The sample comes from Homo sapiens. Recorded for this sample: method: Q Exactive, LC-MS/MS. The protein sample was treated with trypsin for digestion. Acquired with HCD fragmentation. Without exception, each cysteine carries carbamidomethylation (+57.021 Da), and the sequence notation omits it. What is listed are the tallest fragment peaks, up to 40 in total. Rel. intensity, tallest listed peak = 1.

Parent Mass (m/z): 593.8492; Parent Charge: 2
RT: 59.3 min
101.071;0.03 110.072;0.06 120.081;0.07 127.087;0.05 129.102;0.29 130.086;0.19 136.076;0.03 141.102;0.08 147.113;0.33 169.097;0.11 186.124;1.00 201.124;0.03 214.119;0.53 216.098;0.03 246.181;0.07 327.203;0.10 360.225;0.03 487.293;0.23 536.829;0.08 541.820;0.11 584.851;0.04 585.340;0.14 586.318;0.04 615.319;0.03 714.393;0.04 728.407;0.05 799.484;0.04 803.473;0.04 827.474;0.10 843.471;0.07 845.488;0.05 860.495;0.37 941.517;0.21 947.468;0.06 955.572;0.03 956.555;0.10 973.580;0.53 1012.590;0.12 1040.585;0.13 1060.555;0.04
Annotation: 147.113 y1 +K, 246.181 y2 +V, 360.225 y3 +N, 803.473 y7, 860.495 y8 +G, 973.580 y9 +L, 487.293 y9++, 536.829 y10++ +V, 214.119 b2 +NV, 327.203 b3 +L, 827.474 b8, 941.517 b9 +N, 1040.585 b10 +V, 129.102 y1-H2O, 130.086 y1-NH3, 843.471 y8-NH3, 955.572 y9-H2O, 956.555 y9-NH3, 186.124 a2, 799.484 a8, 1012.590 a10, 585.340 precursor-NH3++, 201.124 int VT, 216.098 int TN
Assignment: NVLGSRVTNVK
Posterior probability: 99%
Also possible: none found
Modified residues: none
Calculated monoisotopic mass: 1185.6830 Da
Matched intensity: 84%